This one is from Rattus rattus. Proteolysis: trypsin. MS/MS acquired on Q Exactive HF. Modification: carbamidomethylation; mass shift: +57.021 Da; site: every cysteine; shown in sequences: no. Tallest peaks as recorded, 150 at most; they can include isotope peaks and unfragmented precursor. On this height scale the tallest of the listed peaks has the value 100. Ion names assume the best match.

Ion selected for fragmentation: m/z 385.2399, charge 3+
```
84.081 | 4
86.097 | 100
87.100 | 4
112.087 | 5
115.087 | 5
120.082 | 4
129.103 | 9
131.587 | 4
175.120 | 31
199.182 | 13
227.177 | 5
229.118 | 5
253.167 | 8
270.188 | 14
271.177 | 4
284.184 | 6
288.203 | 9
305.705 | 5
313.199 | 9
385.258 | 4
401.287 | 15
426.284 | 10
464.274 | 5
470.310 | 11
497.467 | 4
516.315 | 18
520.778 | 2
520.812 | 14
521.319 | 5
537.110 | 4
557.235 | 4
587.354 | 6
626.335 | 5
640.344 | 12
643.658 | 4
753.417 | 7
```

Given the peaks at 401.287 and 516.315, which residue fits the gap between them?
Measured gap 115.028 versus residue mass 115.027: a match to aspartate (D).

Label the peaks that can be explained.
y1+ at 175.120, y2+ at 288.203, y3+ at 401.287, y4+ at 516.315, y5+ at 587.354, y8++ at 464.274, y9++ at 520.812, b2+ at 227.177, b4+ at 470.310, b5++ at 284.184, b7+ at 753.417, y2-NH3+ at 271.177, a2+ at 199.182, internal DL at 229.118, immonium L/I at 86.097, immonium R-NH3 at 112.087, immonium L/I M+1 at 87.100, y9++ M+1 at 521.319

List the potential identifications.
LIRSPADLIR, 99%

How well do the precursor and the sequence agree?
That is an error of 0.0 ppm, since the calculated m/z is 385.2399.